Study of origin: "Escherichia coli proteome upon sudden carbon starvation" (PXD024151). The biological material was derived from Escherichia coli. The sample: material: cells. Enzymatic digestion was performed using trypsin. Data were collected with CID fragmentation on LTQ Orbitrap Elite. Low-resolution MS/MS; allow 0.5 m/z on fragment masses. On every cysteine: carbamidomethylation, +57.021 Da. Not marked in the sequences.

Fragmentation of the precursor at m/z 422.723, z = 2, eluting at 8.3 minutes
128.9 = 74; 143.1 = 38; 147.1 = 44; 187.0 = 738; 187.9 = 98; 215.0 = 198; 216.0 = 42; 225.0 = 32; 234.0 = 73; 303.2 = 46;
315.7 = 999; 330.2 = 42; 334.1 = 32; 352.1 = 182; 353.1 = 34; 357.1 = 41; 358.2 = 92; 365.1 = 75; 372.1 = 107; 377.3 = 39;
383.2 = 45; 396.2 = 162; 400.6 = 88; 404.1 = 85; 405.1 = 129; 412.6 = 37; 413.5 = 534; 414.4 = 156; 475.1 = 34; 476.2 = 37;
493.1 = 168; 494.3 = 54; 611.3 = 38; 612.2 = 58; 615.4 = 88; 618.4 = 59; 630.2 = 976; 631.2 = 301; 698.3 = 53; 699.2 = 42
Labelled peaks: y(1)-H2O at 128.9, y(1) at 147.1, a(2) at 187.0, b(2) at 215.0, y(2) at 234.0, y(5) 2+ at 315.7, b(3)-H2O at 334.1, b(3) at 352.1, b(3) isotope at 353.1, y(3) at 365.1, y(6) 2+ at 372.1, prec-H2O 2+ at 413.5, y(4)-H2O at 475.1, y(4)-NH3 at 476.2, y(4) at 493.1, y(4) isotope at 494.3, b(5) at 611.3, y(5)-H2O at 612.2, y(5) at 630.2, y(5) isotope at 631.2, b(6) at 698.3
Rank 1: TIHQMSK 0.99
PTMs: none